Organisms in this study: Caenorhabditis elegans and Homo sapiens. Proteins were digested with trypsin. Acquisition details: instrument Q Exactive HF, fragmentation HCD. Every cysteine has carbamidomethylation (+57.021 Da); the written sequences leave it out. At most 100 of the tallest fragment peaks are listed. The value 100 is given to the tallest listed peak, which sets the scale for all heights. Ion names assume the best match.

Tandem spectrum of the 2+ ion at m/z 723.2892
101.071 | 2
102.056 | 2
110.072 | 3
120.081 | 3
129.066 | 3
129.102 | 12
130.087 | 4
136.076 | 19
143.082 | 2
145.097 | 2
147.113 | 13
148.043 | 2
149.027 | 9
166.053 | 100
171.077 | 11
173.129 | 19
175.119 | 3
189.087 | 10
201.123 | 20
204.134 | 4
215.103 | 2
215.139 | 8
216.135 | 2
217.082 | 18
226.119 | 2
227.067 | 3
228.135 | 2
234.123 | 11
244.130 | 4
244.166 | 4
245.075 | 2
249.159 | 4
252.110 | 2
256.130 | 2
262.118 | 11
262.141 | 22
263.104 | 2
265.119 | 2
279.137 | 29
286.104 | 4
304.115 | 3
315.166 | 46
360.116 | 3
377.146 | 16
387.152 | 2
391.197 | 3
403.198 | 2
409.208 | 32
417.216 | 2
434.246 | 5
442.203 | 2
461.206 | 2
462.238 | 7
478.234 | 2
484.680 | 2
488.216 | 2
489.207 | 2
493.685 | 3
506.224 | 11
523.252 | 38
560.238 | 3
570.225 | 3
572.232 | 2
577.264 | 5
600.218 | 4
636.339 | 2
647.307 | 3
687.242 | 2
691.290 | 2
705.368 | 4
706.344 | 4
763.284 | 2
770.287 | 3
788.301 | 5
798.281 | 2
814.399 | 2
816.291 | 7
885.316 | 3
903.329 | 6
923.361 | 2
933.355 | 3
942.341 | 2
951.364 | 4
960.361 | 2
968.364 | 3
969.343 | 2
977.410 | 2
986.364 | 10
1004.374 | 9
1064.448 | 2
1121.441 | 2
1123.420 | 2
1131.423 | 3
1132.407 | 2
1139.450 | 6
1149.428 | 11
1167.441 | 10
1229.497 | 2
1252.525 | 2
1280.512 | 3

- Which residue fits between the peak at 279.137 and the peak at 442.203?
  The interval measures 163.066 and matches tyrosine (Y), residue mass 163.063.

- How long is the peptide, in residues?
  The peptide is 12 residues long.

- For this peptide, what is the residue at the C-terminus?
  Methionine (M).

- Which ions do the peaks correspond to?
  166.053: y1 | 279.137: y2 | 442.203: y3 | 1229.497: y10 | 217.082: b2 | 304.115: b3 | 816.291: b7 | 903.329: b8 | 1004.374: b9 | 1167.441: b10 | 1280.512: b11 | 102.056: y1-CH4SO | 148.043: y1-H2O | 215.139: y2-CH4SO | 977.410: y8-CH4SO | 286.104: b3-H2O | 387.152: b4-H2O | 798.281: b7-H2O | 885.316: b8-H2O | 986.364: b9-H2O | 493.685: b9-H2O++ | 1149.428: b10-H2O | 189.087: a2 | 788.301: a7 | 1139.450: a10 | 1252.525: a11 | 691.290: prec-CH4SO++ | 489.207: int. HSTY | 110.072: imm. H | 136.076: imm. Y

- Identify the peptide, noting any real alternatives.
  TDSTCNHSTYIM(ox)
Confidence: 0.99